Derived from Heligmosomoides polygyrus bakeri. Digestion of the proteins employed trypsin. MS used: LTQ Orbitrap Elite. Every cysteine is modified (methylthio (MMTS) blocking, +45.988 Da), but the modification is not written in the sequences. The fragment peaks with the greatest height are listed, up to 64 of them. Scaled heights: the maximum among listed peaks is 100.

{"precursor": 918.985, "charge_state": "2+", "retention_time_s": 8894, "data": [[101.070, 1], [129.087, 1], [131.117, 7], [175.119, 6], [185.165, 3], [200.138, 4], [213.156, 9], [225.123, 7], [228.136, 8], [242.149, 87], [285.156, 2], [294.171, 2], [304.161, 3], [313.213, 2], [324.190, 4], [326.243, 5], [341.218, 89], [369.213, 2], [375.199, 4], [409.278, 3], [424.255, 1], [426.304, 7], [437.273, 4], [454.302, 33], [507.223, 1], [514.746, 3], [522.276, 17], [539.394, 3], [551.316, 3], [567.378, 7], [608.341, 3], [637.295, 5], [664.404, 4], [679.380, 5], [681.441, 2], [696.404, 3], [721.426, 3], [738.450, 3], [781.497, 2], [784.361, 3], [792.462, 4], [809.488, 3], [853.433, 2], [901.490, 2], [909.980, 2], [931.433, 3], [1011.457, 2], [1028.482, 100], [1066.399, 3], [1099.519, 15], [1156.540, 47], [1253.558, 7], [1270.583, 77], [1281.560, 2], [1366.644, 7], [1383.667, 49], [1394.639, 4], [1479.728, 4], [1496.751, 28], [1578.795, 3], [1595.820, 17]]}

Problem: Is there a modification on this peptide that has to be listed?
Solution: Modifications to report: none.

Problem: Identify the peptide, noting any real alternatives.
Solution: IQVLLNGAPFFDFAER
Estimated confidence: very strong

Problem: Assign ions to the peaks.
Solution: {"101.070": "Q immonium", "175.119": "y1", "200.138": "internal-QV-CO", "225.123": "b2-NH3", "228.136": "internal-QV", "242.149": "b2", "285.156": "internal-LNG", "304.161": "y2", "324.190": "b3-NH3", "326.243": "internal-VLL", "341.218": "b3", "375.199": "y3", "426.304": "a4", "437.273": "b4-NH3", "454.302": "b4", "507.223": "internal-PFFD", "514.746": "y8^2", "637.295": "y5", "664.404": "b6-NH3", "721.426": "b7-NH3", "738.450": "b7", "781.497": "a8", "784.361": "y6", "792.462": "b8-NH3", "809.488": "b8", "853.433": "y15-H2O^2", "909.980": "prec-H2O^2", "931.433": "y7", "1011.457": "y8-NH3", "1028.482": "y8", "1099.519": "y9", "1156.540": "y10", "1253.558": "y11-NH3", "1270.583": "y11", "1366.644": "y12-NH3", "1383.667": "y12", "1479.728": "y13-NH3", "1496.751": "y13", "1578.795": "y14-NH3", "1595.820": "y14"}

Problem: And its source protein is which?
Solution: Galectin (HPBE_LOCUS24839, A0A183GQ70), residues 88 to 103.

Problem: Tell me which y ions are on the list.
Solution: y1, y2, y3, y5, y6, y7, y8, y9, y10, y11, y12, y13 and y14.

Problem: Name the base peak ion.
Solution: The peak at m/z 1028.482 belongs to y8, i.e. the last 8 residues (PFFDFAER), charge 1+.